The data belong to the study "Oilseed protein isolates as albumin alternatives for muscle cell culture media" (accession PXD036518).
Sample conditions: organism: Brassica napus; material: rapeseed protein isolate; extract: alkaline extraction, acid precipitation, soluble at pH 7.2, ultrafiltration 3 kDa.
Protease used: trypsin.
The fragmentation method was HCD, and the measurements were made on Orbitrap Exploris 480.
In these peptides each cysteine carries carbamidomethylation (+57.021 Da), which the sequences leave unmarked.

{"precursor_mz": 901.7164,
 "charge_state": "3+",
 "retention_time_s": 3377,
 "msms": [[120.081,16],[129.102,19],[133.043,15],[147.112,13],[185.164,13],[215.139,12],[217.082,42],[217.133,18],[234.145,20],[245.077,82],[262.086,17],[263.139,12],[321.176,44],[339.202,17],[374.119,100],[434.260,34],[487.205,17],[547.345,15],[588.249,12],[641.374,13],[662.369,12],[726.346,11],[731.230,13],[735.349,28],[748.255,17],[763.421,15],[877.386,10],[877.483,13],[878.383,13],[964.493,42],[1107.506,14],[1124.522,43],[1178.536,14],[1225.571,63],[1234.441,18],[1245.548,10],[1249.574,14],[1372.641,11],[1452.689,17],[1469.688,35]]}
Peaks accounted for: y1 at 147.112; y2 at 234.145; y3 at 321.176; y4 at 434.260; y5 at 547.345; y6 at 662.369; y7 at 763.421; y9 at 964.493; y10 at 1124.522; y11 at 1225.571; y12 at 1372.641; y13 at 1469.688; y13++ at 735.349; b2 at 245.077; b3 at 374.119; b4 at 487.205; b5 at 588.249; b10 at 1234.441; y1-H2O at 129.102; y10-NH3 at 1107.506; y13-H2O++ at 726.346; a2 at 217.082; int(IT) at 215.139; int(TC) at 262.086; imm(F) at 120.081; imm(C(cam)) at 133.043
ID: DEEITCEENNPFTCSNTDILSSK
Confidence: confident
PTMs: only the fixed ones
Chemical formula: C109H171N29O47S2
Calculated monoisotopic mass: 2702.1324 Da
Mass error: -1.8 ppm
Share of listed intensity explained: 79%
Bonds covered: 16 of 22
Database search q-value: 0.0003
Observed mass: 2702.127 Da
Residues whose order the peaks leave open: D1-E2, C6-N10, S15-N16